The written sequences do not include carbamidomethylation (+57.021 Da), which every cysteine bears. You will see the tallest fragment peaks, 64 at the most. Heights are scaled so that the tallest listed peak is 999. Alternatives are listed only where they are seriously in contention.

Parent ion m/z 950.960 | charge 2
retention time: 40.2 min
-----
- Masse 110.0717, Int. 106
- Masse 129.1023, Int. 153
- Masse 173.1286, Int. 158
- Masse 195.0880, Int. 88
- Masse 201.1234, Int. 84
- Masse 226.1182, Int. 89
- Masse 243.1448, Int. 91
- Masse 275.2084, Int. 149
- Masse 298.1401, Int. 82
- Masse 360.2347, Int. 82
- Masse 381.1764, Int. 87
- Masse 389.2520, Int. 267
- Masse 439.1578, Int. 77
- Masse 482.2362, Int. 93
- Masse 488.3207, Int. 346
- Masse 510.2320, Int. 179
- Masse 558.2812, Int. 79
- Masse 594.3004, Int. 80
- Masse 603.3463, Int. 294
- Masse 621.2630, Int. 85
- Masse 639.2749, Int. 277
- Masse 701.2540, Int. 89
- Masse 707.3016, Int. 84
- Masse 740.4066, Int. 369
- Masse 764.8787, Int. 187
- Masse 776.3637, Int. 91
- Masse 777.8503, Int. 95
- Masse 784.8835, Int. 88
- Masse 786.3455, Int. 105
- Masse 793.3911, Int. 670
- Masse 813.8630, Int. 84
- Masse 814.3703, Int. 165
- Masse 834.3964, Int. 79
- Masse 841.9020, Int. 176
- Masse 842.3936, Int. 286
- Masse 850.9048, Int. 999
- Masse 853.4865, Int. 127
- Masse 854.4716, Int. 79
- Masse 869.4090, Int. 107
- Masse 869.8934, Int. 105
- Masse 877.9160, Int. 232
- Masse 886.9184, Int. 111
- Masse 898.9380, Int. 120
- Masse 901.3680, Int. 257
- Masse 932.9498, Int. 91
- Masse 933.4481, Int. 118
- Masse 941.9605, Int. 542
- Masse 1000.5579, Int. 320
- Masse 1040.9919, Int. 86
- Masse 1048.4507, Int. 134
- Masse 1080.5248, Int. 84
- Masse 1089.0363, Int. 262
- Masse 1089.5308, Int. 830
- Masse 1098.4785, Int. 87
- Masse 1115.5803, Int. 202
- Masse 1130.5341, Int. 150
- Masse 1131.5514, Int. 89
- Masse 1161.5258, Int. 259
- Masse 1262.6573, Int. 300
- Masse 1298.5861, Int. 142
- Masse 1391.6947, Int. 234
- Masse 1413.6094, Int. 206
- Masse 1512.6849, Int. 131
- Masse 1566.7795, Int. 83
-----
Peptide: SLN(deam)GHEFDFIHDVNKK
Probability: 0.99
PTMs: deamidation on N3
Calculated mass: 1899.9115 Da
Bonds covered: 14 of 15
Source protein: Lactadherin (MFGE8, Q08431)
Position in protein: 163-178
Organism: Homo sapiens
Explained peaks:
- 850.9048: y14++
- 793.3911: y13++
- 941.9605: p-H2O++
- 740.4066: y6
- 488.3207: y4
- 1000.5579: y8
- 1262.6573: y10
- 603.3463: y5
- 842.3936: y14-NH3++
- 639.2749: b6
- 389.2520: y3
- 1161.5258: b10
- 901.3680: b8
- 1391.6947: y11
- 877.9160: b15++
- 1413.6094: b12
- 1115.5803: y9
- 764.8787: y12++
- 510.2320: b5
- 841.9020: y14-H2O++
- 814.3703: b14++ M+1
- 173.1286: a2
- 129.1023: y1-H2O
- 275.2084: y2
- 1298.5861: b11
- 1048.4507: b9
- 1512.6849: b13
- 853.4865: y7
- 898.9380: y15-NH3++
- 869.4090: b15-NH3++
- 110.0717: H immonium
- 786.3455: b7
- 482.2362: a5
- 243.1448: int(NK)
- 195.0880: int(GH)
- 784.8835: y13-NH3++
- 621.2630: b6-H2O
- 707.3016: b12++
- 813.8630: b14++
- 201.1234: b2
- 298.1401: b3-H2O
- 439.1578: int(N(deam)GHE)

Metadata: Organism: Homo sapiens. Fragmentation: HCD.